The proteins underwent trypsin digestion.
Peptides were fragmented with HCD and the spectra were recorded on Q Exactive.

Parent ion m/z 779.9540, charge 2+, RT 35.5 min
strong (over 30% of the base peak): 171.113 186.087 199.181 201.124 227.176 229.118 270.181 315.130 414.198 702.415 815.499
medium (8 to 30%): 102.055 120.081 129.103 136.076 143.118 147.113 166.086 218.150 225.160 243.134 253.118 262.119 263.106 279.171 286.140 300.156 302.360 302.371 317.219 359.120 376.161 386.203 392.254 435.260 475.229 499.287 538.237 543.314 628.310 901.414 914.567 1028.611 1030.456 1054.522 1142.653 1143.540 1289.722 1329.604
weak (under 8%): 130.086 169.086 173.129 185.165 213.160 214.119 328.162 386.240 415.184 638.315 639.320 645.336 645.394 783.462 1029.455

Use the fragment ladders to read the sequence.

A precursor at m/z 779.9540 with charge 2+ means a neutral mass of 1557.893 Da.

y series from the C-terminal end, starting value H2O + H+ (19.018):
y1 147.113: +128.095 = K
y2 218.150: +71.037 = A
y3 317.219: +99.069 = V
y(n) 645.394: +328.175 = residues not identified by this step
y(n) 702.415: +57.021 = G
y(n) 815.499: +113.084 = L/I
y(n) 914.567: +99.068 = V
y(n) 1028.611: +114.044 = N
y(n) 1142.653: +114.042 = N
y(n) 1289.722: +147.069 = F
Intact peptide (MH+) less the final y ion: 269.18 = tentatively L/I + R, order unknown

Here is the b series, read from the N-terminus and starting from a proton (1.007):
b2 171.113: +170.106 = tentatively A + V, or G + L/I, order unknown
b3 270.181: +99.068 = V
b(n) 645.336: +375.155 = residues not identified by this step

Sequence with mass gaps: <170.106>VFNNVLG<328.175>VAK. Each L may be isoleucine.

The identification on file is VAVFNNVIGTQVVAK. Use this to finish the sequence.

170.106 Da is VA, whose residues add up to 170.106.
328.175 Da is TQV, whose residues add up to 328.175.
Total: 1557.888 Da calculated, 1557.893 Da from the precursor.

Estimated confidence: 99%
Labelled peaks: Imm-F 120.08, y1-H2O 129.10, y1-NH3 130.09, a2 143.12, y1 147.11, b2 171.11, y2-NH3 201.12, y2 218.15, b3 270.18, y3 317.22, int(NNV) 328.16, int(FNN) 376.16, int(GTQV) 386.20, int(VFNN) 475.23, b6-NH3 628.31, b6 645.34, y6 645.39, y7 702.42, y8 815.50, y9 914.57, y10 1028.61, y11 1142.65, y12 1289.72